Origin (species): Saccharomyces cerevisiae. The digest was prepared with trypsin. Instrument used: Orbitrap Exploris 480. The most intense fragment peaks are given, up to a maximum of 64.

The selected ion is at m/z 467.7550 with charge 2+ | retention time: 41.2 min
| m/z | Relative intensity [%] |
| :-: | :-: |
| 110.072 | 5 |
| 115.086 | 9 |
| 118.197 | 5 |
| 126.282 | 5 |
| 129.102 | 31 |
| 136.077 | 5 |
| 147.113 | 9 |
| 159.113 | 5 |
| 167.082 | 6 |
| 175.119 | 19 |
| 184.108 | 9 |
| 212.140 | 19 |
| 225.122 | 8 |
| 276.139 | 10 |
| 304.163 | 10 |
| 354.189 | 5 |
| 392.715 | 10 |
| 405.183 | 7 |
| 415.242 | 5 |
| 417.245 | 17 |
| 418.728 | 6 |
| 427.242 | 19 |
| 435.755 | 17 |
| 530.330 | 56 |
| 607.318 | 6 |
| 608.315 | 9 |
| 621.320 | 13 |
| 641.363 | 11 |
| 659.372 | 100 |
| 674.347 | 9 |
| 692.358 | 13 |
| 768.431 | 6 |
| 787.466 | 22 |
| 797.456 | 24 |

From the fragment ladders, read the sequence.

From precursor m/z 467.7550 and charge 2+, the neutral mass comes to 933.495 Da.

y series, C-terminal residue first, counted from water plus a proton (19.018):
y1 175.119: +156.101 = R
y2 304.163: +129.044 = E
y3 417.245: +113.082 = L/I
y4 530.330: +113.085 = L/I
y5 659.372: +129.042 = E
y6 787.466: +128.094 = K
Last y ion to whole peptide (MH+): 147.04 = M(+15.99)

In the b series, reading runs from the N-terminus and begins at a proton (1.007):
b2 276.139: +275.132 = perhaps F + Q, or K + M(+15.99) (order unknown)
b3 405.183: +129.044 = E

Matched to M[Oxidation]KELLER, 933.495 Da calc. The masses do not tell L from I, so that choice is not read from the ladders.

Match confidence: secure
Ion assignments:
  659.372 y5
  530.330 y4
  787.466 y6
  175.119 y1
  212.140 b2-CH4SO
  435.755 prec-CH4SO^2
  417.245 y3
  641.363 y5-H2O
  304.163 y2
  276.139 b2
  405.183 b3